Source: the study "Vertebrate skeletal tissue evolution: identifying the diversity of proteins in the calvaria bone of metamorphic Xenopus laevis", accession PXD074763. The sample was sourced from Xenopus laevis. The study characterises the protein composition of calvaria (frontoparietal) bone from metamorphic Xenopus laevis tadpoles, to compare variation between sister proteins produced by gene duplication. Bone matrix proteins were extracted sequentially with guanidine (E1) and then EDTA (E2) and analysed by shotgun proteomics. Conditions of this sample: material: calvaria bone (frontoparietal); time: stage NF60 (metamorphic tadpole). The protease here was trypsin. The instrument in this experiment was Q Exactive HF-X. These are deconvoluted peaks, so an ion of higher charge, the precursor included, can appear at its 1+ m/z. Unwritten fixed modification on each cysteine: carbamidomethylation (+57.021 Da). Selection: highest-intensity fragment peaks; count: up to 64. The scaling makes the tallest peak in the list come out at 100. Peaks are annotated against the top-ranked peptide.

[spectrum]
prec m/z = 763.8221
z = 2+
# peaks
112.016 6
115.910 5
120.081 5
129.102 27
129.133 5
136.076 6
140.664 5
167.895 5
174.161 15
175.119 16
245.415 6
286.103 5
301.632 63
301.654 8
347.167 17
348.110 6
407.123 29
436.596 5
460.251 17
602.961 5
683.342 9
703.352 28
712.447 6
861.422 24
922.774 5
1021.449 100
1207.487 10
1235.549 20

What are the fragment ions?
y1: 175.119
y3: 347.167
b4: 407.123
y4: 460.251
y6: 703.352
y8: 861.422
y9: 1021.449
y11: 1235.549

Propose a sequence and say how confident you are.
SGM[Oxidation]DVCSAGWLGDR
Match confidence: very high

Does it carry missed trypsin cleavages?
There are none.